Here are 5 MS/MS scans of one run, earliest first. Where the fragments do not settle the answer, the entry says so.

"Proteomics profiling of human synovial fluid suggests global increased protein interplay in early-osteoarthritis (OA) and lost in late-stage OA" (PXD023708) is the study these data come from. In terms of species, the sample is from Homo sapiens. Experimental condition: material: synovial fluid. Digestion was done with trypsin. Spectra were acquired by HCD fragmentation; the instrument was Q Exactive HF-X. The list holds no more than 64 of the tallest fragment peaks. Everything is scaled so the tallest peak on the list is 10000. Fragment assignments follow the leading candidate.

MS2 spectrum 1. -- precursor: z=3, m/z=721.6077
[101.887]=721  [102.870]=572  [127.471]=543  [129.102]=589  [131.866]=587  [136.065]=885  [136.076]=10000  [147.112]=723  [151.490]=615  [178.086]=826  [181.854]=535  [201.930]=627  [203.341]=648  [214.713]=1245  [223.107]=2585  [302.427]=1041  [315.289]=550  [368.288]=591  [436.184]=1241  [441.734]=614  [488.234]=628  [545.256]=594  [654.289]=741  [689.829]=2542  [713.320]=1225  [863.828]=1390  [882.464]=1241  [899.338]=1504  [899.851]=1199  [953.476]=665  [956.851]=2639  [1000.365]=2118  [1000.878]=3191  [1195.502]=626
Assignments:
147.112  y1
436.184  y3
654.289  y5
863.828  y14(2+)
899.338  y15(2+)
956.851  y16(2+)
1000.365  y17(2+)
129.102  y1-H2O
223.107  a2
136.076  immonium Y
Suggested sequence: YSDASDC[+57.0215]H[+57.0215]GEDSQAFC[+57.0215]EK - outside chance, 25%; or YSDASDC[+57.0215]HGE[+57.0215]DSQAFC[+57.0215]EK - outside chance, 5%

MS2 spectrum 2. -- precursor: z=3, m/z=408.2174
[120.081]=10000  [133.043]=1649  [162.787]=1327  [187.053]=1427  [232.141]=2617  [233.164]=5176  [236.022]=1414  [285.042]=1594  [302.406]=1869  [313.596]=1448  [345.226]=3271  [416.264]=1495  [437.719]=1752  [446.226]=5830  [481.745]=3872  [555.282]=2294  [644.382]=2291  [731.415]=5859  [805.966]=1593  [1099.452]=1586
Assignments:
232.141  y2
345.226  y3
644.382  y5
731.415  y6
446.226  y7(2+)
481.745  y8(2+)
555.282  y9(2+)
233.164  a2
120.081  immonium F
133.043  immonium C(cam)
Suggested sequence: LFAC[+57.0215]SNK[+57.0215]IGR - favoured, 75%

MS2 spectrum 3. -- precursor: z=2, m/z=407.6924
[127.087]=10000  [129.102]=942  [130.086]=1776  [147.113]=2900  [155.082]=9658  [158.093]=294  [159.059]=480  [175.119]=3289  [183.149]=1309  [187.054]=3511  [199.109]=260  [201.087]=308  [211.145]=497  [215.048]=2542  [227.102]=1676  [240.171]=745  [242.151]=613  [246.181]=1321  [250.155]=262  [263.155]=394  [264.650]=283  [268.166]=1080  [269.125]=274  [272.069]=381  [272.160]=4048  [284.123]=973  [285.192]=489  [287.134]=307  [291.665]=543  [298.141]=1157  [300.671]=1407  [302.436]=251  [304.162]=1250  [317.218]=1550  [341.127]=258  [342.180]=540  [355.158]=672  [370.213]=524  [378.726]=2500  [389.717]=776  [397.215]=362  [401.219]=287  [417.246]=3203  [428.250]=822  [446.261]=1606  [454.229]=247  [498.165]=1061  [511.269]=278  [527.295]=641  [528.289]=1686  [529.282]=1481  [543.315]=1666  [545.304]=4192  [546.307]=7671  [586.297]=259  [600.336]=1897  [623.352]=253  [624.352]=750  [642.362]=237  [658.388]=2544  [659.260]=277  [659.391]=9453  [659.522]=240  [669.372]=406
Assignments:
147.113  y1
246.181  y2
317.218  y3
446.261  y4
543.315  y5
272.160  y5(2+)
600.336  y6
300.671  y6(2+)
215.048  b2
272.069  b3
498.165  b5
129.102  y1-H2O
130.086  y1-NH3
428.250  y4-H2O
263.155  y5-H2O(2+)
291.665  y6-H2O(2+)
187.054  a2
284.123  GPE internal
298.141  PEA internal
355.158  AGPE internal
Suggested sequence: C[+39.9949]AGPEAVK - favoured, 75%

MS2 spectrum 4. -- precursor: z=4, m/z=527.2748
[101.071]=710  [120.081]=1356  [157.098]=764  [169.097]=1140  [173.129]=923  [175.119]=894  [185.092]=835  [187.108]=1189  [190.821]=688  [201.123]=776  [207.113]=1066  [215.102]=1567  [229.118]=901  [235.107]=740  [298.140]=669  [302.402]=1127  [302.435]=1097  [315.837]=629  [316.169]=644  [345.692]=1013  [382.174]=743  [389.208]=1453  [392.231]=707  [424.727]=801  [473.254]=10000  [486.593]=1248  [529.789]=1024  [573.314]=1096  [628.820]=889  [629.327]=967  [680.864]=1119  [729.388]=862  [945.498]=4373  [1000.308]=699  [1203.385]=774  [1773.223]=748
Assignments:
175.119  y1
345.692  y5(2+)
389.208  y6(2+)
424.727  y7(2+)
945.498  y8
473.254  y8(2+)
315.837  y8(3+)
529.789  y9(2+)
573.314  y10(2+)
680.864  y12(2+)
729.388  y13(2+)
486.593  y13(3+)
215.102  b2
628.820  y11-NH3(2+)
187.108  a2
157.098  SP-CO internal
169.097  PA internal
173.129  LS-CO internal
185.092  SP internal
201.123  LS internal
207.113  SF-CO internal
229.118  DL internal
235.107  SF internal
101.071  immonium Q
120.081  immonium F
316.169  y8(3+) 13C
Suggested sequence: VDLSFSPSQSLPASH[+57.0215]AHLR - outside chance, 35%; or VDLSFSPSQSLPASHAH[+57.0215]LR - outside chance, 35%

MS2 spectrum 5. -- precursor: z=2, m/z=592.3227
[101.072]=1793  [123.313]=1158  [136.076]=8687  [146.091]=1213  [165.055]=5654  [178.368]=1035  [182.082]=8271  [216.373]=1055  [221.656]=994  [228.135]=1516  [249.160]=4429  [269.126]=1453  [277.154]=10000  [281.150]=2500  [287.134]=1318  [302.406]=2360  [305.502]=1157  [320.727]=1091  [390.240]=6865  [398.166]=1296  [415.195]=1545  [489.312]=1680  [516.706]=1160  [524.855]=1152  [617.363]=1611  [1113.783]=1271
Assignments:
182.082  y1
281.150  y2
277.154  b2
390.240  b3
489.312  b4
617.363  b5
249.160  a2
228.135  VQ internal
269.126  QGT-H2O internal
287.134  QGT internal
415.195  QGTQ internal
101.072  immonium Q
136.076  immonium Y
Suggested sequence: LYLVQGTQVY - secure, 99%
Bonds covered: 6 of 9 | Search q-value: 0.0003 | Protein: Hemopexin (HPX, P02790) | Order not shown by the fragments: L1-Y2, G6-Q8